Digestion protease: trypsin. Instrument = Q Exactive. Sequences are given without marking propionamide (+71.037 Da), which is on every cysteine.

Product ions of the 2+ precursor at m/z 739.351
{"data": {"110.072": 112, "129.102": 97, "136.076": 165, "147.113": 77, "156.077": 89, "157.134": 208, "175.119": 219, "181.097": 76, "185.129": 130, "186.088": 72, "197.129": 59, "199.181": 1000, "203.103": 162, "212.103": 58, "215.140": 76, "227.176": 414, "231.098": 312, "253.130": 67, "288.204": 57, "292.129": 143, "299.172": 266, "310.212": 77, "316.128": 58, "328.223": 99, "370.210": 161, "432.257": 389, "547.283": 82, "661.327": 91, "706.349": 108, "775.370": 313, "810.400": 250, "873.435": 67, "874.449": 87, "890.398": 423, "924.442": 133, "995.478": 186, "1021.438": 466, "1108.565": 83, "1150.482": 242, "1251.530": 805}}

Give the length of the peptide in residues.
13 amino acid residues.

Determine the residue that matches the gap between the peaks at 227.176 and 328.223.
The observed gap, 101.047, agrees with the residue mass of threonine (T), 101.048.

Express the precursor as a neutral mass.
It is 1476.687 Da, since (m/z − 1.00728) × 2 gives that value.

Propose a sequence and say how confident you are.
#1 IITEMDNNDGSLR [99%]

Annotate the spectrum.
175.12	y1
197.13	internal IT-18
199.18	a2
203.10	internal TE-28
215.14	internal IT
227.18	b2
231.10	internal TE
288.20	y2
310.21	b3-18
328.22	b3
432.26	y4
547.28	y5
661.33	y6
775.37	y7
890.40	y8
1021.44	y9
1150.48	y10
1251.53	y11

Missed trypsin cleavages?
None present.

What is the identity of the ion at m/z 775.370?
m/z 775.370, ion y7, the last 7 residues (NNDGSLR), charge 1+.

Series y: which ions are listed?
y1, y2, y4, y5, y6, y7, y8, y9, y10 and y11.

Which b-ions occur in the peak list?
b2 and b3.